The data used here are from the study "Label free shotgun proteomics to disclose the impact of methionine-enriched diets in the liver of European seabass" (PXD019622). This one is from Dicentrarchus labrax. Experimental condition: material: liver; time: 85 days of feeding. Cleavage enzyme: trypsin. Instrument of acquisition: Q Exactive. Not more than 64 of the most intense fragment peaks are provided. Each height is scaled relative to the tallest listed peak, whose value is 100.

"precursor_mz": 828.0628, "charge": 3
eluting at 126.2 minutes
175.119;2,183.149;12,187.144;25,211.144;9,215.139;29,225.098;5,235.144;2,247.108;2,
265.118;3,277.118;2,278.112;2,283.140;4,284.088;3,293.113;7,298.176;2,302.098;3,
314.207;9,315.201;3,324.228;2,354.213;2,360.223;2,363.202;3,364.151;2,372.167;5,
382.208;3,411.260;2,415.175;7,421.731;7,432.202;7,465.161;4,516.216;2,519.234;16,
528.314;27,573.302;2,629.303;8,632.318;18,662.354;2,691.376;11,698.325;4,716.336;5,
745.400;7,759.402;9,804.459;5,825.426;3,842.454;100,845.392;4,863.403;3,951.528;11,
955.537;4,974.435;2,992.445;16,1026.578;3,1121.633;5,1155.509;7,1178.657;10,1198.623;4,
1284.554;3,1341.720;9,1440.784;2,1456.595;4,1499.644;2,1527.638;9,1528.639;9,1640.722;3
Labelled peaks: 175.119 y1, 183.149 int IP-CO, 211.144 int IP, 225.098 b2, 265.118 int EY-CO, 277.118 int FE, 284.088 int EGD-H2O, 293.113 int EY, 298.176 int LSP, 302.098 int EGD, 314.207 int LLS, 324.228 int IPL, 364.151 int SFE, 372.167 b3, 411.260 int PLLS, 415.175 y3-NH3, 421.731 y7(2+), 432.202 y3, 465.161 int YEGD, 516.216 b5, 519.234 y4, 629.303 b6, 632.318 y5, 698.325 b7-H2O, 716.336 b7, 745.400 y6, 825.426 y7-NH3, 842.454 y7, 845.392 b8-H2O, 863.403 b8, 955.537 y8, 974.435 b9-H2O, 992.445 b9, 1026.578 y9, 1155.509 b10, 1198.623 y11, 1284.554 b11, 1456.595 b13, 1499.644 a14, 1527.638 b14, 1528.639 b14 13C, 1640.722 b15
Top hit: SHFSGLSFEYEGDAIPLLSPC[+57.0215]R
Chance of being right: 99%
Could also be: none
Modifications: carbamidomethylation on C21; Elemental formula: C111H164N28O35S; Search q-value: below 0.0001